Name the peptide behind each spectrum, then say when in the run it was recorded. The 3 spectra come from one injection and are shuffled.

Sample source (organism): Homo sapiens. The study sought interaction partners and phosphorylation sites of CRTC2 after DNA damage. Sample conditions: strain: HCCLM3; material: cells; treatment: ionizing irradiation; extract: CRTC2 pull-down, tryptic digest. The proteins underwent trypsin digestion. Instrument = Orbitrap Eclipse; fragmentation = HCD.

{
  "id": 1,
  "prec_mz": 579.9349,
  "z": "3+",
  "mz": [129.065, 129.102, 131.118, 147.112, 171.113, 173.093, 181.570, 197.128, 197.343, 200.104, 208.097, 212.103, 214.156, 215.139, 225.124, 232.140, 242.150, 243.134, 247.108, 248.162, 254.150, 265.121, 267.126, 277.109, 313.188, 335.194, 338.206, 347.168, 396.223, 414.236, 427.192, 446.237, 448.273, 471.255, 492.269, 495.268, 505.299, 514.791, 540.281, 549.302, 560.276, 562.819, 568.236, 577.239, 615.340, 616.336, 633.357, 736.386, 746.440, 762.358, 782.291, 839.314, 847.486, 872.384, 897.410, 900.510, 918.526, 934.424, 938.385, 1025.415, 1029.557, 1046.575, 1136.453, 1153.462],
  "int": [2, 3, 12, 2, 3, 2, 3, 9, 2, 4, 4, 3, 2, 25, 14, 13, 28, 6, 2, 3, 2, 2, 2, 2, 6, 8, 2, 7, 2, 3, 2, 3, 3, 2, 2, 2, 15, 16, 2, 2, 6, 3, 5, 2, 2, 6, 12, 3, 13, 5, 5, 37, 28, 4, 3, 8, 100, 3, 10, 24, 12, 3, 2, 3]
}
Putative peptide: EILGTAQSVGC[+119.0041]NVDGR, 90%
Marked peaks: 839.314 (y7); 215.139 (a2); 1025.415 (y9); 225.124 (b2-H2O); 232.140 (y2); 938.385 (y8); 347.168 (y3); 560.276 (y5); 243.134 (b2); 782.291 (y6); 568.236 (y10-H2O++); 1153.462 (y10); 446.237 (y4); 338.206 (b3-H2O); 1136.453 (y10-NH3); 577.239 (y10++)
RT (min): 55.9

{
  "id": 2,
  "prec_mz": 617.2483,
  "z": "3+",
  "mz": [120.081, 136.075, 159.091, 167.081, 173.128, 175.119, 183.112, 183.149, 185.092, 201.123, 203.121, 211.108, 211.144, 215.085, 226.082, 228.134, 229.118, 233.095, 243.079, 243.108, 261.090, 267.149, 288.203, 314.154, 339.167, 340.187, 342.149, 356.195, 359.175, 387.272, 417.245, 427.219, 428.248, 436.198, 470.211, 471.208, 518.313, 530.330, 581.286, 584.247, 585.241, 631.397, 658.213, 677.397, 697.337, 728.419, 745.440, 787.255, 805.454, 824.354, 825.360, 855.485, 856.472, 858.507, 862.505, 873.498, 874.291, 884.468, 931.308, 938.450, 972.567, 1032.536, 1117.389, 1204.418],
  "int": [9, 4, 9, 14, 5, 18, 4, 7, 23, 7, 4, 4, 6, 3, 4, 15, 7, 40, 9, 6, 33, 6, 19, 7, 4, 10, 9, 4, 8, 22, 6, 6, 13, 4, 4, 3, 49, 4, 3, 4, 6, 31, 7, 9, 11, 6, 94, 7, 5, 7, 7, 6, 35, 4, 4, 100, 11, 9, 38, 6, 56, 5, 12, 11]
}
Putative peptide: LDVGNFSWGSEC[+119.0041]C[+57.0215]TR, 90%
Marked peaks: 931.308 (y7); 175.119 (y1); 1117.389 (y8); 1204.418 (y9); 874.291 (y6); 120.081 (immonium F); 159.091 (immonium W); 787.255 (y5); 658.213 (y4); 201.123 (a2); 229.118 (b2); 211.108 (b2-H2O); 436.198 (y3)
RT (min): 88.0

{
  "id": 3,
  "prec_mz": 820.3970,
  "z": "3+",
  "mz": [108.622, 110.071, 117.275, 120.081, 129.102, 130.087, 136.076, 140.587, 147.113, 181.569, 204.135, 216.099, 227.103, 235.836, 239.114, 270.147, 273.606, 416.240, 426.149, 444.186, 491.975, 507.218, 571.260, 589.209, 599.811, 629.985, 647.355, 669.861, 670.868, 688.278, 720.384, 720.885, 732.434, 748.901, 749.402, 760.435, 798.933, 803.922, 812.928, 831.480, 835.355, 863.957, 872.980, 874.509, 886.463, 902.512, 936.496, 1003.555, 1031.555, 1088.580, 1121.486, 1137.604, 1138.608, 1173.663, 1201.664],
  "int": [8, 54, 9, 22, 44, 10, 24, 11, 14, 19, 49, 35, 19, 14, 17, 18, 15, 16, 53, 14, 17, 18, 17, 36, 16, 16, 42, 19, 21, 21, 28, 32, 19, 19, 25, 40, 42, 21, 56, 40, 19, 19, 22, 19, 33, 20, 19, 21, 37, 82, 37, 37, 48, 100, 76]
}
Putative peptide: RTELFIAAEGIHTGQFVYC[+119.0041]GK, 90%
Marked peaks: 1173.663 (a11); 1088.580 (b10); 1201.664 (b11); 812.928 (b15++); 110.071 (immonium H); 426.149 (y3); 204.135 (y2); 129.102 (y1-H2O); 647.355 (b5); 831.480 (b7); 760.435 (b6); 1121.486 (y9); 1031.555 (b9); 589.209 (y4); 886.463 (b16++); 720.885 (b13++ isotope); 720.384 (b13++); 749.402 (b14++ isotope); 136.076 (immonium Y); 120.081 (immonium F); 688.278 (y5); 803.922 (b15-H2O++); 1003.555 (a9); 902.512 (b8); 835.355 (y6); 748.901 (b14++); 669.861 (b12++); 239.114 (internal HT); 416.240 (b7++); 147.113 (y1); 130.087 (y1-NH3)
RT (min): 83.9